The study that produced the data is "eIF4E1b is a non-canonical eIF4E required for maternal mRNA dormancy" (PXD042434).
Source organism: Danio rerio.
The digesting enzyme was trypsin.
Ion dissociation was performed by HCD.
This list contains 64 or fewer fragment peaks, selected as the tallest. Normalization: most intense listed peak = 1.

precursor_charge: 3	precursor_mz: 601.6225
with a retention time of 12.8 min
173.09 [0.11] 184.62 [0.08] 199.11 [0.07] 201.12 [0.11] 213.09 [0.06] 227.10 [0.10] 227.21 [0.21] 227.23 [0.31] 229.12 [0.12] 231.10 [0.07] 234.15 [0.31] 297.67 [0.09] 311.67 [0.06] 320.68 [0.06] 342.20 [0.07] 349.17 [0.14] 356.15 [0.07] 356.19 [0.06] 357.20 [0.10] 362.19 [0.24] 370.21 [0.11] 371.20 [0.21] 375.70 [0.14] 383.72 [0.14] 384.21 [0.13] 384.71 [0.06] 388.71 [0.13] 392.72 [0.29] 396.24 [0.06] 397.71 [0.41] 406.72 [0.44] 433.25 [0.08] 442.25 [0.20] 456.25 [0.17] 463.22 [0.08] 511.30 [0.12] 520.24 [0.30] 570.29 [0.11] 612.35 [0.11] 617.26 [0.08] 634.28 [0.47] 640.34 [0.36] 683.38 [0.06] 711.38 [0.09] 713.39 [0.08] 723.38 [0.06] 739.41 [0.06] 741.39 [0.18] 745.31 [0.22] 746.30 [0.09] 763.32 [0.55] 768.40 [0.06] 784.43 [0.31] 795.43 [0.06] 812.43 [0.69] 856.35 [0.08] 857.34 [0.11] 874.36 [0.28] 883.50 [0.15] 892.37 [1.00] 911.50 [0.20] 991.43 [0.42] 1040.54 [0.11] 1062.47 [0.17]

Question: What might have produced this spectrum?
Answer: RKPEETAVEENGNDSK (prob. 99%)

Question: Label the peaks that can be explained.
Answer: 234.15 y2; 349.17 y3; 463.22 y4; 520.24 y5; 634.28 y6; 763.32 y7; 892.37 y8; 991.43 y9; 1062.47 y10; 511.30 b4; 640.34 b5; 320.68 b5^2; 741.39 b6; 371.20 b6^2; 812.43 b7; 406.72 b7^2; 911.50 b8; 456.25 b8^2; 1040.54 b9; 617.26 y6-NH3; 745.31 y7-H2O; 746.30 y7-NH3; 874.36 y8-H2O; 311.67 b5-H2O^2; 723.38 b6-H2O; 362.19 b6-H2O^2; 397.71 b7-H2O^2; 612.35 a5; 713.39 a6; 784.43 a7; 883.50 a8; 173.09 int(TA); 199.11 int(PE-CO); 201.12 int(VE-CO); 213.09 int(ET-H2O); 227.10 int(PE); 229.12 int(VE); 231.10 int(ET); 356.15 int(PEE)

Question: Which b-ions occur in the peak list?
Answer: b4, b5, b6, b7, b8 and b9.

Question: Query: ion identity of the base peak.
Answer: The peak at m/z 892.37 comes from y8, that is, the last 8 residues (EENGNDSK), charge 1+.